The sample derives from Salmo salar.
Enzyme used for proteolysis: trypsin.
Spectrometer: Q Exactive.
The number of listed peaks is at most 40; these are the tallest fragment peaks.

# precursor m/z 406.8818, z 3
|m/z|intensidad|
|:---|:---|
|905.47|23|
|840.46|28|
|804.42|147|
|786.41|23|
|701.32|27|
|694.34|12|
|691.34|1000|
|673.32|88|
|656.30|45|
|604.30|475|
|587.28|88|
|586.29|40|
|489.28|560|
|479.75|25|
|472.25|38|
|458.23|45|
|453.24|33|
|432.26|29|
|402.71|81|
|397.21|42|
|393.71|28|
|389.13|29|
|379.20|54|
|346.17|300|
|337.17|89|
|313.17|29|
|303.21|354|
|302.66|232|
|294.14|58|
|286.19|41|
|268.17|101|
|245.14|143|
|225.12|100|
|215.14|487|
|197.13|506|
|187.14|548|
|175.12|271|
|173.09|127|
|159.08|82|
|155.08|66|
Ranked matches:
- ELATLSN(deam)GEKR	99%
Modified residues: deamidation on N7; Mass error: -1.3 ppm; Explained intensity: 77%; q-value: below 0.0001; Measured neutral mass: 1217.624 Da; Order not fixed by the main ion series: E1-A3
Ion assignments: 691.34 is y6 | 489.28 is y4 | 215.14 is a2 | 604.30 is y5 | 303.21 is y2 | 346.17 is y6++ | 175.12 is y1 | 302.66 is y5++ | 804.42 is y7 | 245.14 is y4++ | 173.09 is internal AT | 225.12 is b2-H2O | 337.17 is y6-H2O++ | 673.32 is y6-H2O | 587.28 is y5-NH3 | 402.71 is y7++ | 155.08 is internal AT-H2O | 294.14 is y5-NH3++ | 397.21 is b4-H2O | 286.19 is y2-NH3 | 586.29 is y5-H2O | 472.25 is y4-NH3 | 453.24 is y8++ | 432.26 is y3 | 389.13 is internal SN(deam)GE | 393.71 is y7-H2O++ | 479.75 is y9-H2O++ | 786.41 is y7-H2O | 905.47 is y8